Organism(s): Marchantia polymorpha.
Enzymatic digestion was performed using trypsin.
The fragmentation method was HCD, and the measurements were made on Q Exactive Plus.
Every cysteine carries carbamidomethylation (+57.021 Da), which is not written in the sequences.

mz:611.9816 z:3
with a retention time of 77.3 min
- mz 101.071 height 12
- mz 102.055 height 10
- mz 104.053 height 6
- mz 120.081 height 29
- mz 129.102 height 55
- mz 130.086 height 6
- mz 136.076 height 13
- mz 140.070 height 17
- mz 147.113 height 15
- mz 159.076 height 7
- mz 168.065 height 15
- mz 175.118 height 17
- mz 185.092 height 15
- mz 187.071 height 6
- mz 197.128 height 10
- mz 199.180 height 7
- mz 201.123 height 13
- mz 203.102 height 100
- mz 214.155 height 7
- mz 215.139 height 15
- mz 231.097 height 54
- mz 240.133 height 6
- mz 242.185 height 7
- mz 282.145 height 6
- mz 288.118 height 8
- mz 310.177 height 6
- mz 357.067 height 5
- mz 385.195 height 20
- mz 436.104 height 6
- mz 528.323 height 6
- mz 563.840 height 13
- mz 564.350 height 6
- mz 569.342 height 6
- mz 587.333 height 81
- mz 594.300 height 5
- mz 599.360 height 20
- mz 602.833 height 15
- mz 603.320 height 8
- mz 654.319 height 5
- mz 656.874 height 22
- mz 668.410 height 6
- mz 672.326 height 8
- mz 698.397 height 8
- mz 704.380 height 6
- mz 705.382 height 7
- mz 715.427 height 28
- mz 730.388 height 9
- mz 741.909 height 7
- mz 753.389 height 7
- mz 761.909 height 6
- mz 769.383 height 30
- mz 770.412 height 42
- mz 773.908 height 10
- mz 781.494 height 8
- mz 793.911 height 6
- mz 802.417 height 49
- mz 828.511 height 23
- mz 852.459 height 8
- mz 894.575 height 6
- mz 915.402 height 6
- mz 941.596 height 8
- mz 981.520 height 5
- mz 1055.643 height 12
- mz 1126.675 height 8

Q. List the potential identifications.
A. TEGSM[+15.9949]DAANLLKPMLAR (probable, 90%)

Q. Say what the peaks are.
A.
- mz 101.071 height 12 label ?
- mz 102.055 height 10 label imm. E
- mz 104.053 height 6 label imm. M
- mz 120.081 height 29 label ?
- mz 129.102 height 55 label ?
- mz 130.086 height 6 label ?
- mz 136.076 height 13 label ?
- mz 140.070 height 17 label ?
- mz 147.113 height 15 label ?
- mz 159.076 height 7 label int(EG-CO)
- mz 168.065 height 15 label ?
- mz 175.118 height 17 label y1
- mz 185.092 height 15 label ?
- mz 187.071 height 6 label int(EG)
- mz 197.128 height 10 label ?
- mz 199.180 height 7 label ?
- mz 201.123 height 13 label ?
- mz 203.102 height 100 label a2
- mz 214.155 height 7 label ?
- mz 215.139 height 15 label ?
- mz 231.097 height 54 label b2
- mz 240.133 height 6 label ?
- mz 242.185 height 7 label int(LK)
- mz 282.145 height 6 label ?
- mz 288.118 height 8 label b3
- mz 310.177 height 6 label ?
- mz 357.067 height 5 label ?
- mz 385.195 height 20 label ?
- mz 436.104 height 6 label ?
- mz 528.323 height 6 label y9^2
- mz 563.840 height 13 label y10^2
- mz 564.350 height 6 label ?
- mz 569.342 height 6 label ?
- mz 587.333 height 81 label y5
- mz 594.300 height 5 label ?
- mz 599.360 height 20 label y11^2
- mz 602.833 height 15 label ?
- mz 603.320 height 8 label ?
- mz 654.319 height 5 label ?
- mz 656.874 height 22 label y12^2
- mz 668.410 height 6 label ?
- mz 672.326 height 8 label ?
- mz 698.397 height 8 label y6-NH3
- mz 704.380 height 6 label ?
- mz 705.382 height 7 label ?
- mz 715.427 height 28 label y6
- mz 730.388 height 9 label y13^2
- mz 741.909 height 7 label y14-CH4SO^2
- mz 753.389 height 7 label ?
- mz 761.909 height 6 label ?
- mz 769.383 height 30 label ?
- mz 770.412 height 42 label ?
- mz 773.908 height 10 label y14^2
- mz 781.494 height 8 label ?
- mz 793.911 height 6 label y15-NH3^2
- mz 802.417 height 49 label y15^2
- mz 828.511 height 23 label y7
- mz 852.459 height 8 label ?
- mz 894.575 height 6 label ?
- mz 915.402 height 6 label ?
- mz 941.596 height 8 label y8
- mz 981.520 height 5 label ?
- mz 1055.643 height 12 label y9
- mz 1126.675 height 8 label y10

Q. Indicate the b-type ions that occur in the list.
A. b2 and b3.

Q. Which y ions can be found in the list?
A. y1, y5, y6, y7, y8, y9, y10, y11, y12, y13, y14 and y15.

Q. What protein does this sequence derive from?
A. Clp R domain-containing protein (AXG93_4368s1120, A0A176VZ33), residues 290 to 306.

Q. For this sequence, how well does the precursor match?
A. Against the calculated m/z of 611.9781, the error is +5.7 ppm.